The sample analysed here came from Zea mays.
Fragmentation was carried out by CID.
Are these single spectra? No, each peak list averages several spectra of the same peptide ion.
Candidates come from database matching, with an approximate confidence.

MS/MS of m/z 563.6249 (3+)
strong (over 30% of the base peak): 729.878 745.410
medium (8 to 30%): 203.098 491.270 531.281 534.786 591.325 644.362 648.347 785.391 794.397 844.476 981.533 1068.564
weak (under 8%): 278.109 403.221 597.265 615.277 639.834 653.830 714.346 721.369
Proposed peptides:
#1 TEYNISHVTIQVER	99%
Mods: none
Formula: C73H117N21O25
Matched intensity: 93%
Assignments: 403.22: y(3) +VER; 531.28: y(4) +Q; 644.36: y(5) +I; 745.41: y(6) +T; 844.48: y(7) +V; 981.53: y(8) +H; 491.27: y(8)²⁺; 1068.56: y(9) +S; 534.79: y(9)²⁺; 591.33: y(10)²⁺ +I; 648.35: y(11)²⁺ +N; 729.88: y(12)²⁺ +Y; 794.40: y(13)²⁺ +E; 639.83: y(11)-NH3²⁺; 721.37: y(12)-NH3²⁺; 785.39: y(13)-H2O²⁺; 203.10: a(2); 278.11: internal-YN